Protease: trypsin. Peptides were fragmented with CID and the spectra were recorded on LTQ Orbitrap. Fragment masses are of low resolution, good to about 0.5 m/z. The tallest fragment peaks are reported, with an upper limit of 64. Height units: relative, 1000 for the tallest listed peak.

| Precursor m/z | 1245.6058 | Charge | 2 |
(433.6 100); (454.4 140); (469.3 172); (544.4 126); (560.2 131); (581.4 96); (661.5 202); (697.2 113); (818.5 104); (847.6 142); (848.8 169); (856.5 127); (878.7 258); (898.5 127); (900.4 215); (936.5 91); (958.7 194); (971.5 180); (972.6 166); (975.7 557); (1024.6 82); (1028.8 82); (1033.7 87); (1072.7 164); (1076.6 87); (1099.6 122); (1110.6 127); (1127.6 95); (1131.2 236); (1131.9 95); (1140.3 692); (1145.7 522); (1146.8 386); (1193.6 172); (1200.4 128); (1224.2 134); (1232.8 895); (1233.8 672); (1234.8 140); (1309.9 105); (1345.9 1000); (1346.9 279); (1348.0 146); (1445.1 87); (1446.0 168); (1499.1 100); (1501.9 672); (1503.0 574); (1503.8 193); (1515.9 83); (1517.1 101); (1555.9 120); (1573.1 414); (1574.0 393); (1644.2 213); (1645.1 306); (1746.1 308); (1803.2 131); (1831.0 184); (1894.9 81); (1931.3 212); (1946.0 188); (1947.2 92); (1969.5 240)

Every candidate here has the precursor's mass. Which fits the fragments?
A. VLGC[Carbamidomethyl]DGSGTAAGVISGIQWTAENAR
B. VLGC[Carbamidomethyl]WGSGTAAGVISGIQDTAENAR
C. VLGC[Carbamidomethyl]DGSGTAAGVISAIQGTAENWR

A

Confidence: confident, 99%
Interpreted peaks: 1345.9: y12, 1232.8: y11, 1233.8: y11 isotope, 1501.9: y14, 1503.0: y14 isotope, 975.7: y8, 1145.7: y10 or b13, 1573.1: y15, 1574.0: y15 isotope, 1346.9: y12 isotope, 1644.2: y16 or b18, 661.5: y6, 958.7: y8-NH3, 971.5: b11-H2O, 847.6: b9 or y7, 1445.1: y13, 1515.9: b17